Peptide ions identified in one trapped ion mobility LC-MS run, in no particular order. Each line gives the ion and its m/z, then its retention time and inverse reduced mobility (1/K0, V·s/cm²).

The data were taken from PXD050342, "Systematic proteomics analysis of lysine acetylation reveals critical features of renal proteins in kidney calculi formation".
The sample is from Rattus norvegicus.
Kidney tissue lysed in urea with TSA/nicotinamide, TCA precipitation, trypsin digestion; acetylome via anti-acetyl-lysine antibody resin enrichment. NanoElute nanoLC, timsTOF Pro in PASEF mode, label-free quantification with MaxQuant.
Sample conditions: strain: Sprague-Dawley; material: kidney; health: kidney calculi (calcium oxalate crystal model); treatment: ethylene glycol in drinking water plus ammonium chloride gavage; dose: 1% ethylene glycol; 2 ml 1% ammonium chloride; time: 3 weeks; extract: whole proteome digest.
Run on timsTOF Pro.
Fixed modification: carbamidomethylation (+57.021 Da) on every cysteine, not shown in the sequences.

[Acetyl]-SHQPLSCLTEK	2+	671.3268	31.3	0.983
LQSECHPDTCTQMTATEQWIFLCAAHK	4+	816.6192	66.9	1.019
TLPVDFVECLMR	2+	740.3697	81.2	1.019
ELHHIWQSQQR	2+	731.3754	13.2	1.029
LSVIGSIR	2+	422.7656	39.8	0.810
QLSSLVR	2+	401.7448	22.7	0.790
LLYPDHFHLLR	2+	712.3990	52.4	1.060
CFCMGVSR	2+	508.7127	26.3	0.848
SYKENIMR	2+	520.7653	10.9	0.893
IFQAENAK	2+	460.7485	12.2	0.813
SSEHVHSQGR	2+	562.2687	3.8	0.859
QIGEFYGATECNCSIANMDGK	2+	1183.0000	51.8	1.245
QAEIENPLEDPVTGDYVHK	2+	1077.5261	52.2	1.227
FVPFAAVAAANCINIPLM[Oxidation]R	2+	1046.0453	80.0	1.365
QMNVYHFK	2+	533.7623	22.1	0.903
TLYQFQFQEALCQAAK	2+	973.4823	72.1	1.179
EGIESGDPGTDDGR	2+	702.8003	11.7	0.954
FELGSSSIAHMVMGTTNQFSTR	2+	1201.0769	75.0	1.313
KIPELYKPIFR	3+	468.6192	45.4	0.838
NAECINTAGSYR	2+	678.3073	14.2	0.978
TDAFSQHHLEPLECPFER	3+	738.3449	47.2	0.917
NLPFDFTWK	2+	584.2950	78.4	0.896
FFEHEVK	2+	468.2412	14.7	0.858
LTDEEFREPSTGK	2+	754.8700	19.1	1.053
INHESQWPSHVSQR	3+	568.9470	11.4	0.854
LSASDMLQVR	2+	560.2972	46.9	0.907
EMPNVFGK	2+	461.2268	38.5	0.824
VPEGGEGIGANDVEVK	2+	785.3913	30.4	1.089
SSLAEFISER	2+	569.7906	53.3	0.897
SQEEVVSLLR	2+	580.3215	48.7	0.920
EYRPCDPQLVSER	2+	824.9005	23.9	1.048
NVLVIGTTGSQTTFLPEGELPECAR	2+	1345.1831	77.3	1.358
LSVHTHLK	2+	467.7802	8.6	0.864
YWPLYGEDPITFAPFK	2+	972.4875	81.5	1.174
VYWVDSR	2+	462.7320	31.0	0.847
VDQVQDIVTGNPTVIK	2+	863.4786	52.2	1.121
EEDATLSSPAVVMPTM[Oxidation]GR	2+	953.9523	48.7	1.132
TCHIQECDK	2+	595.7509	6.5	0.921
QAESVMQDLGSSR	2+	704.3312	31.6	0.993
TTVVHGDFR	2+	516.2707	12.4	0.901
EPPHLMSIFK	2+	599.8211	53.1	0.947
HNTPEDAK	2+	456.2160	4.2	0.818
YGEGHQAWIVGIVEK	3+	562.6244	56.6	0.823
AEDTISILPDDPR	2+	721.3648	52.1	1.016
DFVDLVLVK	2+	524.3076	78.1	0.884
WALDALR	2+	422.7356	53.2	0.803
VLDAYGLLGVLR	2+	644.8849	80.3	1.040
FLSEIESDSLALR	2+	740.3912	63.8	1.044
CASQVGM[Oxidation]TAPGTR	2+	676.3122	8.9	0.956
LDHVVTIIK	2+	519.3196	31.5	0.903
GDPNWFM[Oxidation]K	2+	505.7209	33.9	0.829
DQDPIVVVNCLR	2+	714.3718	58.9	1.006
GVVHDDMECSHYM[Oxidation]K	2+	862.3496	10.0	1.110
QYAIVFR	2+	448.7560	43.2	0.830
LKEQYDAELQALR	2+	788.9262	38.7	1.072
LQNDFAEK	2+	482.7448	14.4	0.857
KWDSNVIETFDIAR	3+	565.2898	64.8	0.845
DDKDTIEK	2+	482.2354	6.9	0.811
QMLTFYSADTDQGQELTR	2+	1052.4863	56.8	1.218
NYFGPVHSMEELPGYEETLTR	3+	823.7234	65.0	0.974
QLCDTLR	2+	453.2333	18.0	0.841
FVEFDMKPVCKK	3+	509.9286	33.3	0.799
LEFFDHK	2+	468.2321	32.1	0.822
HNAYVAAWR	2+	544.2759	21.9	0.920
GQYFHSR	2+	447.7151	8.3	0.825
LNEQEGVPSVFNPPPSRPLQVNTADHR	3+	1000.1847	50.9	1.064
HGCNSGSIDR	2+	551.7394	6.3	0.893
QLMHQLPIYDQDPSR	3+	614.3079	43.2	0.845